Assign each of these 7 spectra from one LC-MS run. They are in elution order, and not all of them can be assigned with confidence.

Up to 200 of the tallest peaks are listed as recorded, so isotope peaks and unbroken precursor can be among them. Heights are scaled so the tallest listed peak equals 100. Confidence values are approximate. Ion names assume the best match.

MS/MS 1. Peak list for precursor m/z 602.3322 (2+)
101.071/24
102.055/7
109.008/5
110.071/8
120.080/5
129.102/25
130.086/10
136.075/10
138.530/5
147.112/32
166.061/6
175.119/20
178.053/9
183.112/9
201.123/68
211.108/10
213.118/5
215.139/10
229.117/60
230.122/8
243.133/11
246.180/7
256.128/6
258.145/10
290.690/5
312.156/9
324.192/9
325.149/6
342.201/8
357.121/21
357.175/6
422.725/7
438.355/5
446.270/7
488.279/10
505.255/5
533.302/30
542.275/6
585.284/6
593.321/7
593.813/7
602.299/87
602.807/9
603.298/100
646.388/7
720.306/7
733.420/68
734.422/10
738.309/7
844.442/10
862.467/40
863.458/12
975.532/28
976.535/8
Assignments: 147.11 = y(1) +K, 446.27 = y(3) +K[Carbamidomethyl]N, 533.30 = y(4) +S, 646.39 = y(5) +I, 733.42 = y(6) +S, 862.47 = y(7) +E, 975.53 = y(8) +I, 488.28 = y(8)^2+, 229.12 = b(2) +EV, 342.20 = b(3) +I, 129.10 = y(1)-H2O, 130.09 = y(1)-NH3, 844.44 = y(7)-H2O, 422.73 = y(7)-H2O^2+, 211.11 = b(2)-H2O, 324.19 = b(3)-H2O, 102.06 = a(1), 201.12 = a(2), 593.32 = precursor-H2O^2+, 593.81 = precursor-NH3^2+, 215.14 = internal IE-CO, 243.13 = internal IE, 230.12 = b(2) M+1, 734.42 = y(6) M+1, 976.54 = y(8) M+1
Sequences that fit:
1. EVIESISK[Carbamidomethyl]NK	75%

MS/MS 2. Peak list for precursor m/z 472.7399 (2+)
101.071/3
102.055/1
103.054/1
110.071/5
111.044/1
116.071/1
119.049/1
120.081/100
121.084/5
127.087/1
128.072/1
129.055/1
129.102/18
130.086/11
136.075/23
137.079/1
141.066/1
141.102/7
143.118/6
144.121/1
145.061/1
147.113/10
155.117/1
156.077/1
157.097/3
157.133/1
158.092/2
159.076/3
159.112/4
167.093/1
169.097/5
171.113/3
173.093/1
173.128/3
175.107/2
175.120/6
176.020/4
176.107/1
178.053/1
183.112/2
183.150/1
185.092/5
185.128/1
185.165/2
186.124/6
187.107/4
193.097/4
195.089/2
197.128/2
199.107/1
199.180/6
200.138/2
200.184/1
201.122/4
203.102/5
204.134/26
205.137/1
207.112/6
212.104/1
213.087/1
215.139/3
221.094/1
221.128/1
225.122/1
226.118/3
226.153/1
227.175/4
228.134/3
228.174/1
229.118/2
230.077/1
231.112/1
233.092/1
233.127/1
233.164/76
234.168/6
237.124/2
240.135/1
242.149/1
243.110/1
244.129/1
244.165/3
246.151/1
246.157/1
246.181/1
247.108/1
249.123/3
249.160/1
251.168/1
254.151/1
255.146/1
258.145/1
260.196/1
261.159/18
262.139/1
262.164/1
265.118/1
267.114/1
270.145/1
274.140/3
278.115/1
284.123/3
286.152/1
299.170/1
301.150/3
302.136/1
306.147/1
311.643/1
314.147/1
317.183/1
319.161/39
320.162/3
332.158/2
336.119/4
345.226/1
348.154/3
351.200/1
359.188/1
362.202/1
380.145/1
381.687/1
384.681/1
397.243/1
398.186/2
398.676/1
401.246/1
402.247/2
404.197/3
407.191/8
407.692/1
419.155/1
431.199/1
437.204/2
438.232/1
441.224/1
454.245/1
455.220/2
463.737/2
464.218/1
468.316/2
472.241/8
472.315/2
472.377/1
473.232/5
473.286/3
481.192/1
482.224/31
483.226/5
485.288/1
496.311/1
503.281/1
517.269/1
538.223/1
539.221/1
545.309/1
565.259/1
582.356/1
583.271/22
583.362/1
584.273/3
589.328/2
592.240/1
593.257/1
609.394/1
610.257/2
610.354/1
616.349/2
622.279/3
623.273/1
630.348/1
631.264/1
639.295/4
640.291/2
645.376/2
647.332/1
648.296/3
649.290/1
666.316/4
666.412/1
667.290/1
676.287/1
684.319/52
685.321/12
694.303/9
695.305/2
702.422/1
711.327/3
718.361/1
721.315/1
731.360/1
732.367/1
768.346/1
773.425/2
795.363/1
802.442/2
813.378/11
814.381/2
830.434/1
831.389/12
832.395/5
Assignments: 147.11 = y(1) +K, 319.16 = y(2) +D[Carbamidomethyl], 482.22 = y(3) +Y, 583.27 = y(4) +T, 684.32 = y(5) +T, 831.39 = y(6) +F, 261.16 = b(2) +LF, 129.10 = y(1)-H2O, 130.09 = y(1)-NH3, 301.15 = y(2)-H2O, 302.14 = y(2)-NH3, 565.26 = y(4)-H2O, 667.29 = y(5)-NH3, 813.38 = y(6)-H2O, 407.19 = y(6)-H2O^2+, 233.16 = a(2), 463.74 = precursor-H2O^2+, 175.11 = internal TT-CO, 185.09 = internal TT-H2O, 203.10 = internal TT, 221.13 = internal FT-CO, 231.11 = internal FT-H2O, 237.12 = internal TY-CO, 247.11 = internal TY-H2O, 249.12 = internal FT, 265.12 = internal TY, 336.12 = internal YD[Carbamidomethyl], 120.08 = F immonium, 136.08 = Y immonium, 121.08 = F immonium M+1, 137.08 = Y immonium M+1, 234.17 = a(2) M+1, 262.16 = b(2) M+1, 320.16 = y(2) M+1, 407.69 = y(6)-H2O^2+ M+1, 483.23 = y(3) M+1, 584.27 = y(4) M+1, 685.32 = y(5) M+1, 814.38 = y(6)-H2O M+1, 832.40 = y(6) M+1
Sequences that fit:
1. LFTTYD[Carbamidomethyl]K	65%
2. LFTTYDK[Carbamidomethyl]	10%

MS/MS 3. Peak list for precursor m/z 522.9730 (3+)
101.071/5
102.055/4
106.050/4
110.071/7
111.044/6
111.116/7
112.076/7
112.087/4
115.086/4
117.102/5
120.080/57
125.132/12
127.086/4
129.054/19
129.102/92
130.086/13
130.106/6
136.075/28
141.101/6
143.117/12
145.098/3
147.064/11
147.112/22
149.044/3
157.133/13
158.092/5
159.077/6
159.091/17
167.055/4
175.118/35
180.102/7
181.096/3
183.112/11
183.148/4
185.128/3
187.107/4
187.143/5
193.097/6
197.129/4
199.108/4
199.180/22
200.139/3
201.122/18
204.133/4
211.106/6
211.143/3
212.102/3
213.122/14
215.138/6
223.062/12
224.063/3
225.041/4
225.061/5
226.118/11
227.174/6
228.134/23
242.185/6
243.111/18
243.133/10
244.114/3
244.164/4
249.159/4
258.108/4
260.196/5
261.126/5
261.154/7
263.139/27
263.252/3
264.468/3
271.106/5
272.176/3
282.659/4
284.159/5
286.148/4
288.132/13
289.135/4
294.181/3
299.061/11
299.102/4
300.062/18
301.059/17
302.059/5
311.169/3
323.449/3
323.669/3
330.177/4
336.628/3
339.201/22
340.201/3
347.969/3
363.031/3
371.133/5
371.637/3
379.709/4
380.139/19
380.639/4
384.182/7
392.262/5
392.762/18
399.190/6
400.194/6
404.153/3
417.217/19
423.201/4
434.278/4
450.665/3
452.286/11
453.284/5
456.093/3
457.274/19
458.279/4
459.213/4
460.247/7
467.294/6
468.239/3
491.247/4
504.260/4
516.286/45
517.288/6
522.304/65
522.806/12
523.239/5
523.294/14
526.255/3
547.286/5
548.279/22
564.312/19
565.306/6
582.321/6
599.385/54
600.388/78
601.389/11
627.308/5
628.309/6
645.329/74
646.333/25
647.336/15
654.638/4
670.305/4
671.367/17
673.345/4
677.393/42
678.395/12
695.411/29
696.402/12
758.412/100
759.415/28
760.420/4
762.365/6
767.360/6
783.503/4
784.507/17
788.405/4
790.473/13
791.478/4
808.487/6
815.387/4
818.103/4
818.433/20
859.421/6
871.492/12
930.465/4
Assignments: 175.12 = y(1) +R, 417.22 = y(3) +NQ, 516.29 = y(4) +V, 645.33 = y(5) +E, 758.41 = y(6) +I, 379.71 = y(6)^2+, 871.49 = y(7) +I, 582.32 = b(5), 695.41 = b(6) +I, 808.49 = b(7) +I, 696.40 = b(12)^2+, 158.09 = y(1)-NH3, 286.15 = y(2)-NH3, 627.31 = y(5)-H2O, 628.31 = y(5)-NH3, 211.11 = b(2)-H2O, 339.20 = b(3)-H2O, 564.31 = b(5)-H2O, 282.66 = b(5)-H2O^2+, 677.39 = b(6)-H2O, 790.47 = b(7)-H2O, 452.29 = b(8)-H2O^2+, 102.06 = a(1), 201.12 = a(2), 467.29 = internal KPQI, 101.07 = Q immonium, 112.09 = R-NH3 immonium, 517.29 = y(4) M+1, 646.33 = y(5) M+1, 647.34 = y(5) M+2, 678.40 = b(6)-H2O M+1, 759.42 = y(6) M+1, 760.42 = y(6) M+2, 791.48 = b(7)-H2O M+1
Sequences that fit:
1. EVKPQIIIEVNQR at M+1	99%
Theoretical neutral mass: 1564.8937 Da | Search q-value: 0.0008

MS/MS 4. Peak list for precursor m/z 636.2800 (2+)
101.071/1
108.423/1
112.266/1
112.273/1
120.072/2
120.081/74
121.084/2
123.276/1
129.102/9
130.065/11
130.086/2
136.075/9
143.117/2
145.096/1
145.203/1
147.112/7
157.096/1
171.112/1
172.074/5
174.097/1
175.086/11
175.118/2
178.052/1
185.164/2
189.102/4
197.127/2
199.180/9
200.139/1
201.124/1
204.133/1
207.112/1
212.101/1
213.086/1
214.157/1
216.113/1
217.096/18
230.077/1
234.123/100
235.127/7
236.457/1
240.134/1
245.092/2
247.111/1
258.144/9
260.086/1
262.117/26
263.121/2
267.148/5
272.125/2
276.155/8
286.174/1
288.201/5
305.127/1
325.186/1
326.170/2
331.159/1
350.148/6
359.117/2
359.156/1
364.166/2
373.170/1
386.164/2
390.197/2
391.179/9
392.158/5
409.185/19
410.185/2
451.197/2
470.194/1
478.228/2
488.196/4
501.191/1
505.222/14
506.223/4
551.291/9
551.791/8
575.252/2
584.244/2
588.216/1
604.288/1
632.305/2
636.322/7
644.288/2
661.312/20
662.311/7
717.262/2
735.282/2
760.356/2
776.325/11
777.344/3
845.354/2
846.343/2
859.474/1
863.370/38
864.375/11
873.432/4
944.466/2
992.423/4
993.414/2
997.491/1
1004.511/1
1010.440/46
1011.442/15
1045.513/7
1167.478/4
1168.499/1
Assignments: 147.11 = y(1) +K, 276.16 = y(2) +E, 390.20 = y(3) +N, 505.22 = y(4) +N[Deamidated], 604.29 = y(5) +V, 661.31 = y(6) +G, 331.16 = y(6)^2+, 863.37 = y(8) +SD, 1010.44 = y(9) +F, 262.12 = b(2) +NF, 409.19 = b(3) +F, 129.10 = y(1)-H2O, 130.09 = y(1)-NH3, 258.14 = y(2)-H2O, 373.17 = y(3)-NH3, 488.20 = y(4)-NH3, 644.29 = y(6)-NH3, 845.35 = y(8)-H2O, 846.34 = y(8)-NH3, 992.42 = y(9)-H2O, 993.41 = y(9)-NH3, 245.09 = b(2)-NH3, 391.18 = b(3)-H2O, 392.16 = b(3)-NH3, 234.12 = a(2), 157.10 = internal GV, 230.08 = internal N[Deamidated]N, 260.09 = internal SDG, 272.13 = internal DGV, 359.12 = internal N[Deamidated]NE, 359.16 = internal SDGV, 386.16 = internal GVN[Deamidated]N, 120.08 = F immonium, 121.08 = F immonium M+1, 235.13 = a(2) M+1, 263.12 = b(2) M+1, 410.19 = b(3) M+1, 506.22 = y(4) M+1, 662.31 = y(6) M+1, 864.38 = y(8) M+1, 1011.44 = y(9) M+1
Sequences that fit:
1. NFFSDGVN[Deamidated]NEK	60%
2. NFFSDGVNN[Deamidated]EK	40%

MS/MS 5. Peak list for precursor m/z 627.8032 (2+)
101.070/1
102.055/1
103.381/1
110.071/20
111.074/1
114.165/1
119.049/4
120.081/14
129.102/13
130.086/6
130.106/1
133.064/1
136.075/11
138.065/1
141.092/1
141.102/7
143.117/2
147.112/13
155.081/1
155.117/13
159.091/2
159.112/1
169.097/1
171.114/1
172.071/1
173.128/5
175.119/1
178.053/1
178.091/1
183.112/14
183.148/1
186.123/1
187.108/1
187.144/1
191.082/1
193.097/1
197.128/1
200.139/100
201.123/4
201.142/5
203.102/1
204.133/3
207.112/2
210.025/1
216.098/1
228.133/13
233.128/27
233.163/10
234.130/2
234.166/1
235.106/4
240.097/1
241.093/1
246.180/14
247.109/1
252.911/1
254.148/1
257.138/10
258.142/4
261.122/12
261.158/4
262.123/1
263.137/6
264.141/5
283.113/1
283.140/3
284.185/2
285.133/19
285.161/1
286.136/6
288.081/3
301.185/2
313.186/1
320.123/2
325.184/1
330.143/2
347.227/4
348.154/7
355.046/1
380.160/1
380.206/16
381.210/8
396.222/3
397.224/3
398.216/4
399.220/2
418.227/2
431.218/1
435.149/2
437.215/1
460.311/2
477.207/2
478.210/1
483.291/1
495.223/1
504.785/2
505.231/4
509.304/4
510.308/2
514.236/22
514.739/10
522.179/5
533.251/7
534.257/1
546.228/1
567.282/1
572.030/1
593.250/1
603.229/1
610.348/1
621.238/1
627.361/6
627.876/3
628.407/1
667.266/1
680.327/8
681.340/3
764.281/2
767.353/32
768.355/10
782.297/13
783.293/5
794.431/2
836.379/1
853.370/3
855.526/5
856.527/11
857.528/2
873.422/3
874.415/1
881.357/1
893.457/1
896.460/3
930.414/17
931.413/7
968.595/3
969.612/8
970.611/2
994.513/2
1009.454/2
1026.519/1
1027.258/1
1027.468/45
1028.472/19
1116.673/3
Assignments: 147.11 = y(1) +K, 246.18 = y(2) +V, 418.23 = y(3) +D[Carbamidomethyl], 533.25 = y(4) +D, 680.33 = y(5) +F, 767.35 = y(6) +S, 930.41 = y(7) +Y, 1027.47 = y(8) +P, 514.24 = y(8)^2+, 228.13 = b(2) +NI, 325.18 = b(3) +P, 129.10 = y(1)-H2O, 130.09 = y(1)-NH3, 1009.45 = y(8)-H2O, 505.23 = y(8)-H2O^2+, 200.14 = a(2), 207.11 = internal SF-CO, 233.13 = internal PY-CO, 235.11 = internal SF, 261.12 = internal PY, 288.08 = internal DD[Carbamidomethyl], 330.14 = internal PYS-H2O, 348.15 = internal PYS, 435.15 = internal FDD[Carbamidomethyl], 495.22 = internal PYSF, 522.18 = internal SFDD[Carbamidomethyl], 782.30 = internal PYSFDD[Carbamidomethyl], 120.08 = F immonium, 136.08 = Y immonium, 130.11 = y(1)-H2O M+1, 201.14 = a(2) M+1, 234.13 = internal PY-CO M+1, 262.12 = internal PY M+1, 514.74 = y(8)^2+ M+1, 534.26 = y(4) M+1, 768.36 = y(6) M+1, 783.29 = internal PYSFDD[Carbamidomethyl] M+1, 931.41 = y(7) M+1, 1028.47 = y(8) M+1
Sequences that fit:
1. NIPYSFDD[Carbamidomethyl]VK	70%

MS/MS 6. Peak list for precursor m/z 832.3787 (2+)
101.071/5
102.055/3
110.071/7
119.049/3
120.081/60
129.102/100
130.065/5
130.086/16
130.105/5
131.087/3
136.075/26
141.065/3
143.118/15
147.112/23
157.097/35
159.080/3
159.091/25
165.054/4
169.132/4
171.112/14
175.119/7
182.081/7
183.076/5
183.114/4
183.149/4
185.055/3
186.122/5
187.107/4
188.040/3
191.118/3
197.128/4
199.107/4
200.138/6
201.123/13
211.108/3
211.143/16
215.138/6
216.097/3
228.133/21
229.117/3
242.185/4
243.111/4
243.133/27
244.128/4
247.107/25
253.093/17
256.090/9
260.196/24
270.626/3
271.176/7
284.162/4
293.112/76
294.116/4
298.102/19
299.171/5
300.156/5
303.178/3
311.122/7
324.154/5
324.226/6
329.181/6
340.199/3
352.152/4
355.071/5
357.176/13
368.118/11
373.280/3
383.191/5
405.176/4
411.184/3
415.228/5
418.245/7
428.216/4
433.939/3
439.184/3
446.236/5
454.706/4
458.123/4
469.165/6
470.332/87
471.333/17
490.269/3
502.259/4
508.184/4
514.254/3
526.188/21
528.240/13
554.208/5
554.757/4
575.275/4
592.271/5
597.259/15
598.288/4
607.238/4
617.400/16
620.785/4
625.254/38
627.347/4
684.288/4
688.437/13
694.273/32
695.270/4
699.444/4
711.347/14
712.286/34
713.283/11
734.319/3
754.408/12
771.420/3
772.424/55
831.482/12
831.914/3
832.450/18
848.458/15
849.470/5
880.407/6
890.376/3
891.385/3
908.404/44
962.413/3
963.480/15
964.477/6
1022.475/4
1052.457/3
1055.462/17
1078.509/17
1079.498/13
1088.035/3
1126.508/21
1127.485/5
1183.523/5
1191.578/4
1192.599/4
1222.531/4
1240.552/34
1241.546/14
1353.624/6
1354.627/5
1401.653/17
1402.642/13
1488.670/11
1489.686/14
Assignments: 182.08 = y(1) +Y, 311.12 = y(2) +E, 253.09 = b(2) +DH, 368.12 = b(3) +D, 469.17 = b(4) +T, 526.19 = b(5) +G, 625.25 = b(6) +V, 712.29 = b(7) +S, 405.18 = b(8)^2+ +P, 908.40 = b(9) +V, 454.71 = b(9)^2+, 1055.46 = b(10) +F, 528.24 = b(10)^2+, 1126.51 = b(11) +A, 1183.52 = b(12) +G, 592.27 = b(12)^2+, 1240.55 = b(13) +G, 620.79 = b(13)^2+, 1353.62 = b(14) +I, 293.11 = y(2)-H2O, 508.18 = b(5)-H2O, 607.24 = b(6)-H2O, 694.27 = b(7)-H2O, 554.76 = b(11)-H2O^2+, 1222.53 = b(13)-H2O, 597.26 = a(6), 684.29 = a(7), 880.41 = a(9), 228.13 = internal GGI, 244.13 = internal GVS, 299.17 = internal AGGI, 300.16 = internal GIE, 357.18 = internal GGIE, 415.23 = internal PVFA, 102.06 = E immonium, 110.07 = H immonium, 120.08 = F immonium, 136.08 = Y immonium, 294.12 = y(2)-H2O M+1, 695.27 = b(7)-H2O M+1, 713.28 = b(7) M+1, 1241.55 = b(13) M+1, 1354.63 = b(14) M+1
Sequences that fit:
1. DHDTGVSPVFAGGIEY	90%
Theoretical neutral mass: 1662.7526 Da | Mass error: -5.8 ppm | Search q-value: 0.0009

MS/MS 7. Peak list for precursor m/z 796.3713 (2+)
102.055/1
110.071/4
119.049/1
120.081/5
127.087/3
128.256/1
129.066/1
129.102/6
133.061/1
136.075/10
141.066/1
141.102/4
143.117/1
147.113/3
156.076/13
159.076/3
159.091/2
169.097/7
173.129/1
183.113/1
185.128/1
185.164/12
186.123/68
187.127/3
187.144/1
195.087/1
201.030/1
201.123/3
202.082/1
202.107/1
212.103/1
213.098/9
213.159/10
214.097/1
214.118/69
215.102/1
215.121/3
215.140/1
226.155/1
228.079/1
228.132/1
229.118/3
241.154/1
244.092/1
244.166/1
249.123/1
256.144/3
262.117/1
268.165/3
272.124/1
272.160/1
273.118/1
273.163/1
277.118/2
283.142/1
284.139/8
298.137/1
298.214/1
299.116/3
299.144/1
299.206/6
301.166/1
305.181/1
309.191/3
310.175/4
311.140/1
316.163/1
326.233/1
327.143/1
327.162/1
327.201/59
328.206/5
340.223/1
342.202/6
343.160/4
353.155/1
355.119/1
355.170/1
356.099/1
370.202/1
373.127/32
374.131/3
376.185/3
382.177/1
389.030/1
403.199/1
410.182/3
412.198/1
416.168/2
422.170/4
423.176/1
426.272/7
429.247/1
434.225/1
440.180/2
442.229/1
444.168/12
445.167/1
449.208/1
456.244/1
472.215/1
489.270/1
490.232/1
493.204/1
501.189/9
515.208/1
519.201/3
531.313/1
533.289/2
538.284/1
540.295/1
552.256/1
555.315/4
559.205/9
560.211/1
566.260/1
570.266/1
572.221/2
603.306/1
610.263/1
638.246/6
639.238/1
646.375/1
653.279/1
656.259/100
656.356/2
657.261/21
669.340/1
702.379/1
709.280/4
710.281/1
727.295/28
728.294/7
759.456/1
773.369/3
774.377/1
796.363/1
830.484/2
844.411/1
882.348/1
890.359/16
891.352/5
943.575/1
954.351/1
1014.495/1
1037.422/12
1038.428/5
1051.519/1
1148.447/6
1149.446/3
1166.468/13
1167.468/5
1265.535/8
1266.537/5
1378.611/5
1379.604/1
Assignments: 156.08 = y(1) +H, 213.10 = y(2) +G, 373.13 = y(3) +C[Carbamidomethyl], 559.21 = y(4) +W, 656.26 = y(5) +P, 727.30 = y(6) +A, 890.36 = y(7) +Y, 1037.42 = y(8) +F, 1166.47 = y(9) +E, 1265.54 = y(10) +V, 1378.61 = y(11) +L, 214.12 = b(2) +NV, 327.20 = b(3) +L, 426.27 = b(4) +V, 555.32 = b(5) +E, 702.38 = b(6) +F, 195.09 = y(2)-H2O, 355.12 = y(3)-H2O, 1148.45 = y(9)-H2O, 309.19 = b(3)-H2O, 310.18 = b(3)-NH3, 538.28 = b(5)-NH3, 186.12 = a(2), 299.21 = a(3), 796.36 = precursor^2+, 141.10 = internal AP-CO, 169.10 = internal AP, 185.16 = internal VL-CO, 201.12 = internal VE-CO, 213.16 = internal VL, 229.12 = internal VE, 249.12 = internal EF-CO, 256.14 = internal PW-CO, 277.12 = internal EF, 283.14 = internal FY-CO, 284.14 = internal PW, 311.14 = internal FY, 342.20 = internal LVE, 376.19 = internal VEF, 382.18 = internal FYA, 422.17 = internal EFY-H2O, 440.18 = internal EFY, 444.17 = internal PWC[Carbamidomethyl], 489.27 = internal LVEF, 501.19 = internal PWC[Carbamidomethyl]G, 515.21 = internal APWC[Carbamidomethyl], 102.06 = E immonium, 110.07 = H immonium, 120.08 = F immonium, 136.08 = Y immonium, 159.09 = W immonium, 187.13 = a(2) M+1, 215.12 = b(2) M+1, 328.21 = b(3) M+1, 374.13 = y(3) M+1, 423.18 = internal EFY-H2O M+1, 445.17 = internal PWC[Carbamidomethyl] M+1, 560.21 = y(4) M+1, 657.26 = y(5) M+1, 728.29 = y(6) M+1, 1038.43 = y(8) M+1, 1149.45 = y(9)-H2O M+1, 1167.47 = y(9) M+1, 1266.54 = y(10) M+1, 1379.60 = y(11) M+1
Sequences that fit:
1. NVLVEFYAPWC[Carbamidomethyl]GH	99%
Theoretical neutral mass: 1590.7289 Da | Mass error: -0.6 ppm | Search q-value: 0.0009

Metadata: Organisms in this study: Dictyostelium discoideum and Salmonella enterica subsp. enterica serovar Typhimurium str. 14028S. Recorded for this sample: fraction: gel slice 7. enzyme=trypsin. These are HCD spectra acquired on Q Exactive.